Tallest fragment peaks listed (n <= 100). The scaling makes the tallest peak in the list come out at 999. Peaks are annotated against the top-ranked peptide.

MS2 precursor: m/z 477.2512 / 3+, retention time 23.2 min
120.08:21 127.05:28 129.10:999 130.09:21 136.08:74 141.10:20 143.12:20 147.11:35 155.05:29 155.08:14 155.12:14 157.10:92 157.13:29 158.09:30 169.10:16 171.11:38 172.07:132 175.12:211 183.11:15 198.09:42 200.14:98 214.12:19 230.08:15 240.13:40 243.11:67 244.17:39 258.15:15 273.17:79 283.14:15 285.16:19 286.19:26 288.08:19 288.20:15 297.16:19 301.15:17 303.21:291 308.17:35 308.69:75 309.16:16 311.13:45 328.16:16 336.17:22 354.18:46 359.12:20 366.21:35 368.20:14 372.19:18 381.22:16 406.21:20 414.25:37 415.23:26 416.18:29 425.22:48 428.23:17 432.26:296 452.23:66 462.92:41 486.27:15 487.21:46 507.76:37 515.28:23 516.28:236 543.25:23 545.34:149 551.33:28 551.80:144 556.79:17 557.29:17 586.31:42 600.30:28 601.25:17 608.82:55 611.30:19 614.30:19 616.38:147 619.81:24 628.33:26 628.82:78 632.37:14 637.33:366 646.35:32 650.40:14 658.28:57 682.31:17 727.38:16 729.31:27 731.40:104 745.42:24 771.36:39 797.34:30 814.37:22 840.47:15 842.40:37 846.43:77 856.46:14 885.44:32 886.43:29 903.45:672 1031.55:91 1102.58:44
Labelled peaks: 129.10 a1, 903.45 y8, 637.33 y12++, 432.26 y3, 303.21 y2, 516.28 y9++, 175.12 y1, 545.34 y4, 616.38 y5, 551.80 y10++, 172.07 int(GN), 731.40 y6, 200.14 int(AK), 157.10 b1, 1031.55 y9, 273.17 y4++, 628.82 y12-NH3++, 846.43 y7, 308.69 y5++, 243.11 int(GNA), 452.23 y8++, 608.82 y11++, 425.22 y12+++, 311.13 b3-NH3, 1102.58 y10, 240.13 int(EK-H2O), 507.76 y9-NH3++, 414.25 y3-H2O, 366.21 y6++, 885.44 y8-H2O, 797.34 b8-NH3, 158.09 y1-NH3, 886.43 y8-NH3, 416.18 int(KGDD), 600.30 y11-NH3++, 415.23 y3-NH3, 286.19 y2-NH3, 619.81 b12-NH3++, 814.37 b8, 406.21 y11+++, 359.12 int(GDDA), 214.12 b2, 288.08 int(GDD), 372.19 int(AKGD), 682.31 b7-NH3, 301.15 int(KGD), 328.16 b3, 258.15 int(EK), 368.20 y10+++
Peptide: (+43.01)-IGNAKGDDALEKR
Certainty: 0.99
PTMs: carbamylation on the N-terminus
Molecular formula: C58H100N20O22
Calculated monoisotopic mass: 1428.7321 Da
Error: -0.2 ppm
Bonds covered: 12 of 12
Organism: Homo sapiens
Residues the ladder does not order: none

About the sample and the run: The sample was sourced from Homo sapiens. The proteins had been digested by trypsin. Frag. method: HCD.